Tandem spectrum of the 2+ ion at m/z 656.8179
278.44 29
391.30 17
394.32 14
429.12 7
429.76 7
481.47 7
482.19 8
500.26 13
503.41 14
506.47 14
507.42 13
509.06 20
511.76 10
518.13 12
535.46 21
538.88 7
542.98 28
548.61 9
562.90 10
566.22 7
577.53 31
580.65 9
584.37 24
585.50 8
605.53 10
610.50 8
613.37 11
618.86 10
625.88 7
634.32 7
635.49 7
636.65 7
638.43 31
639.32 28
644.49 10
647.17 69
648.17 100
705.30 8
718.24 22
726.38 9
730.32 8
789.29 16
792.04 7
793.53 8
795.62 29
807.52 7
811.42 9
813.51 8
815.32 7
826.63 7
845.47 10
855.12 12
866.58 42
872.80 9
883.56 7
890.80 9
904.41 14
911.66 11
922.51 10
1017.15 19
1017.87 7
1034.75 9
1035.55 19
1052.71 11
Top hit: EMGEAFAADIPR[Label:13C(6)] (0.99)
Elemental formula: C50[13C]6H87N15O19S
Bonds covered: 7 of 11
Organism: Mus musculus
Measured neutral mass: 1311.621 Da
Stretches of unproven order: E1-M2, G3-E4, F6-A7, P11-R12
Assignments:
ion	m/z
y2	278.44
y3	391.30
b4-H2O	429.12
b5-H2O	500.26
y4	506.47
b5 or y10-H2O^2	518.13
y5	577.53
prec-H2O^2	648.17
y7	795.62
b8	807.52
y8	866.58
b9-H2O	904.41
b9	922.51
b10	1035.55
y10	1052.71

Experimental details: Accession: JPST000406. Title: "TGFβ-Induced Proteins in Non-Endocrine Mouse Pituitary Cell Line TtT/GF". Derived from Mus musculus. The sample: strain: TtT/GF; material: cultured cells; silac mix: vehicle (light) and TGFβ (heavy); fraction: fraction 2. Digestion enzyme: trypsin. Spectra from LTQ Orbitrap. Low-resolution MS/MS; allow 0.5 m/z on fragment masses.